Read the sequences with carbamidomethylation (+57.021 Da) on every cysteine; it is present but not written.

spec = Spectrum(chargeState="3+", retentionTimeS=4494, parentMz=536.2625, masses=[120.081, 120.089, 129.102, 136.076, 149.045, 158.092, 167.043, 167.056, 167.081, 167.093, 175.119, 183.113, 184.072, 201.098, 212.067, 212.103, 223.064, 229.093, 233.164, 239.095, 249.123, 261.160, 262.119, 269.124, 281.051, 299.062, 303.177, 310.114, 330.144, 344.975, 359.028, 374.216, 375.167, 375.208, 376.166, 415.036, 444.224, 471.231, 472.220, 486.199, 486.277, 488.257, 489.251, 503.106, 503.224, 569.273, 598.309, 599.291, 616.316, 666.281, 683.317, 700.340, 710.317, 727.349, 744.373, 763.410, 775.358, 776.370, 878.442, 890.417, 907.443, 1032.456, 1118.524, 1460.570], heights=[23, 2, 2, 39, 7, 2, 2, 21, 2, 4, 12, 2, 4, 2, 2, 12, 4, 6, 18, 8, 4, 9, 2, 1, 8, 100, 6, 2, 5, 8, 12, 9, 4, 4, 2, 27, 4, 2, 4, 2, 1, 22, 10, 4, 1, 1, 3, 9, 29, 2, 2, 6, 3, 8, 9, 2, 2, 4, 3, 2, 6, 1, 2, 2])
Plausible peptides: {"LFNNPNYQQNAQR": 0.99}
Monoisotopic mass: 1605.7648 Da
Precursor mass error: +0.5 ppm
Backbone bonds with an ion: 9 of 12
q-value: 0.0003
From protein: UPF0323 lipoprotein HP_0232 (HP_0232, O25018)
Position in protein: 147-159
Order not fixed by the main ion series: L1-F2, P5-N6
Assignments:
120.081 → imm(F)
136.076 → imm(Y)
158.092 → y1-NH3
175.119 → y1
201.098 → int(NN-CO)
212.103 → int(NP)
229.093 → int(NN)
233.164 → a2
261.160 → b2
262.119 → int(FN)
303.177 → y2
374.216 → y3
375.167 → int(PNY)
471.231 → b4-H2O
472.220 → b4-NH3
488.257 → y4
489.251 → b4
503.224 → int(PNYQ)
569.273 → b5-NH3
599.291 → y5-NH3
616.316 → y5
683.317 → b6-NH3
700.340 → b6
727.349 → y6-NH3
744.373 → y6
890.417 → y7-NH3
907.443 → y7
1118.524 → y9

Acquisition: Recorded for this sample: organism: Helicobacter pylori. Protein cleavage by trypsin.